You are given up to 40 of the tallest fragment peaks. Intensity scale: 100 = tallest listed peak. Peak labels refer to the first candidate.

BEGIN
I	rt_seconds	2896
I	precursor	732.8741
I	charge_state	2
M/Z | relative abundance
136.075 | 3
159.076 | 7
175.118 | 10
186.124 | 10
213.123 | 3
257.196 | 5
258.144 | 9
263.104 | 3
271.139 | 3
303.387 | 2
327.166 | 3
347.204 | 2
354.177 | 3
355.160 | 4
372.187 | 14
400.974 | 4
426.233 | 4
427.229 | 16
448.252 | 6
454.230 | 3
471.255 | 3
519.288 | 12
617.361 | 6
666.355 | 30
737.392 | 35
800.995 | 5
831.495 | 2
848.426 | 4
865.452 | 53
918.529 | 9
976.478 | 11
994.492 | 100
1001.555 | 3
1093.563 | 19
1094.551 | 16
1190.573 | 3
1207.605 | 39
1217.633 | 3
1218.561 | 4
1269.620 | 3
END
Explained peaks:
m/z 175.118: y1 +R
m/z 347.204: y3 +TA
m/z 448.252: y4 +T
m/z 519.288: y5 +A
m/z 666.355: y6 +F
m/z 737.392: y7 +A
m/z 865.452: y8 +Q
m/z 994.492: y9 +E
m/z 1093.563: y10 +V
m/z 1207.605: y11 +N
m/z 159.076: b2 +TG
m/z 258.144: b3 +V
m/z 372.187: b4 +N
m/z 471.255: b5 +V
m/z 848.426: y8-NH3
m/z 976.478: y9-H2O
m/z 1190.573: y11-NH3
m/z 354.177: b4-H2O
m/z 355.160: b4-NH3
m/z 454.230: b5-NH3
m/z 271.139: internal-GVN
Best hit: TGVNVEQAFATTAR (prob. 99%)
Mods: none | Monoisotopic mass: 1463.7369 Da | Precursor mass error: -2.2 ppm | Share of listed intensity explained: 78% | Neutral mass: 1463.734 Da | Order not shown by the fragments: T1-G2, T12-A13

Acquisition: The analysed material came from Schistosoma mansoni. Sample conditions: material: esophageal fragment of adult worm; time: adult, 45 days after mouse infection. Proteins were proteolysed with trypsin. The instrument in this experiment was Q Exactive HF.